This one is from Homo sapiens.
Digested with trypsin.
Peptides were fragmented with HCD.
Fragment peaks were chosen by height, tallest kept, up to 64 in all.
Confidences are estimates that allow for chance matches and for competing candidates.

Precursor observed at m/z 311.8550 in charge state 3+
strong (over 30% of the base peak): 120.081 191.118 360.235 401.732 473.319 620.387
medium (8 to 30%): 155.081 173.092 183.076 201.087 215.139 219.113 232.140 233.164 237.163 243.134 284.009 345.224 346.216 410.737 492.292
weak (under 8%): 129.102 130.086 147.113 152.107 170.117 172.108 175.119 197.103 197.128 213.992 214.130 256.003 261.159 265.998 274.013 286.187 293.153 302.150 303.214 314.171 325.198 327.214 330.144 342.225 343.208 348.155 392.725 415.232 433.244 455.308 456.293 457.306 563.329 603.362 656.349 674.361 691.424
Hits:
  LEAFLGRK | 0.99
Modifications: none | Molecular formula: C43H72N12O11 | Mass error: -1.3 ppm | Protein match: Sentrin-specific protease 8 (SENP8, Q96LD8) | Position in protein: 136-143 | Taxon: Homo sapiens | Neutral mass: 932.543 Da
Labelled peaks: [(147.113, "y1"), (303.214, "y2"), (360.235, "y3"), (473.319, "y4"), (237.163, "y4^2"), (620.387, "y5"), (691.424, "y6"), (346.216, "y6^2"), (410.737, "y7^2"), (243.134, "b2"), (314.171, "b3"), (129.102, "y1-H2O"), (130.086, "y1-NH3"), (286.187, "y2-NH3"), (342.225, "y3-H2O"), (343.208, "y3-NH3"), (172.108, "y3-NH3^2"), (455.308, "y4-H2O"), (456.293, "y4-NH3"), (603.362, "y5-NH3"), (401.732, "y7-H2O^2"), (215.139, "a2"), (173.092, "internal EA-CO"), (183.076, "internal EA-H2O"), (191.118, "internal AF-CO"), (201.087, "internal EA"), (214.130, "internal GR"), (219.113, "internal AF"), (233.164, "internal FL-CO"), (261.159, "internal FL"), (327.214, "internal LGR"), (330.144, "internal EAF-H2O"), (348.155, "internal EAF"), (120.081, "immonium F")]